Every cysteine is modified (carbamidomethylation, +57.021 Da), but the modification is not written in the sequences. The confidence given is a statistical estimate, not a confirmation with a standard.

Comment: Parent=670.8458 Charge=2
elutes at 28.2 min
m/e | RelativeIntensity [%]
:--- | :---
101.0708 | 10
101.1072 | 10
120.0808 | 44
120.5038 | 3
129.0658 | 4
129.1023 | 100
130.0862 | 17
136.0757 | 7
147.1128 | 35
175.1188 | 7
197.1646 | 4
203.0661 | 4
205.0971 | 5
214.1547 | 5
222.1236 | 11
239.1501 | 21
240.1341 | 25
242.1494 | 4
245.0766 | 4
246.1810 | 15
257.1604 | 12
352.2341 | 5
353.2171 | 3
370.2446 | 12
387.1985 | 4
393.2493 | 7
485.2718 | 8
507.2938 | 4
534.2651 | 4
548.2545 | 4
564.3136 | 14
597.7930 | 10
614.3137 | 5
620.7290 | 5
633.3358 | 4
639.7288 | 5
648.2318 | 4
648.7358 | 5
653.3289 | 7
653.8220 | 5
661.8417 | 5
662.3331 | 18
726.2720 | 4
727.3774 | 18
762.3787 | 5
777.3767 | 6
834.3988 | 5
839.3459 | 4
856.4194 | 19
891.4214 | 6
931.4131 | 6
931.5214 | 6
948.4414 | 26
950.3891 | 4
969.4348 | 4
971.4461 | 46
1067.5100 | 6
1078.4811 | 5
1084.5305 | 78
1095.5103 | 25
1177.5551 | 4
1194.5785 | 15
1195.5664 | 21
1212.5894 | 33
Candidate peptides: {"KQIDEYGNFVK": "99%"}
Chemical formula: C61H93N15O19
Calculated monoisotopic mass: 1339.6772 Da
Mass error: -0.1 ppm
Measured neutral mass: 1339.677 Da
Fragment assignments:
ion	m/z
y1	147.1128
y2	246.1810
y3	393.2493
y4	507.2938
y5	564.3136
y6	727.3774
y7	856.4194
y8	971.4461
y9	1084.5305
y10	1212.5894
b2	257.1604
b3	370.2446
b4	485.2718
b5	614.3137
b6	777.3767
b7	834.3988
b8	948.4414
b9	1095.5103
b9++	548.2545
b10	1194.5785
b10++	597.7930
y1-H2O	129.1023
y1-NH3	130.0862
y9-NH3	1067.5100
y10-NH3	1195.5664
b2-H2O	239.1501
b2-NH3	240.1341
b3-H2O	352.2341
b3-NH3	353.2171
b8-NH3	931.4131
b9-NH3	1078.4811
b10-NH3	1177.5551
a1	101.1072
precursor-H2O++	661.8417
precursor-NH3++	662.3331
int. QI-CO	214.1547
int. QI	242.1494
int. DE	245.0766
imm Q	101.0708
imm F	120.0808
imm Y	136.0757

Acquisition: The proteins underwent trypsin digestion. Spectra were recorded on Orbitrap Exploris 480 using HCD fragmentation.